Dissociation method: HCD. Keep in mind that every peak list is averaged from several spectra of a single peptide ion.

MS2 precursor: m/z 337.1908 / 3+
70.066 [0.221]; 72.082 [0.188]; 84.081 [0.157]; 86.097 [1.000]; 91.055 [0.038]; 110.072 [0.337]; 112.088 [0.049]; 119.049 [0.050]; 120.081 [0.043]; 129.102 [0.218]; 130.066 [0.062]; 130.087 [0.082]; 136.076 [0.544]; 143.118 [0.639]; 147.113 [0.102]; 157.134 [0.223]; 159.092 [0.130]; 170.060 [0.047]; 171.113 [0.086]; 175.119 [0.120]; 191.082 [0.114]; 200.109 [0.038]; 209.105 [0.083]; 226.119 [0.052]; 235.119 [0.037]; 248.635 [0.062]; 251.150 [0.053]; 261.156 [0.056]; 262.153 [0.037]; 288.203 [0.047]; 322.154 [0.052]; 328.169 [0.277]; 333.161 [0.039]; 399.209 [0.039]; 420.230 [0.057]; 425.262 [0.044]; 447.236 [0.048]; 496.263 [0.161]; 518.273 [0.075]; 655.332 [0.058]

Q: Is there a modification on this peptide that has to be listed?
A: No, none to report.

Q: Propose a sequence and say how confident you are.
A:
  GLAIHAWNK	high, 99%

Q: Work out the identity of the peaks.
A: immonium K-NH3 = 84.081 | immonium L/I = 86.097 | immonium H = 110.072 | y1-H2O = 129.102 | y1-NH3 = 130.087 | a2 = 143.118 | y1 = 147.113 | immonium W = 159.092 | b2 = 171.113 | int. HA = 209.105 | int. IH = 251.150 | y2 = 261.156 | y5(2+) = 328.169 | y7(2+) = 420.230 | y3 = 447.236 | y4 = 518.273 | y5 = 655.332

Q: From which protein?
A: Uncharacterized protein YphG (yphG, P76585), residues 783 to 791.

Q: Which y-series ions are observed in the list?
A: y1, y2, y3, y4, y5 and y7.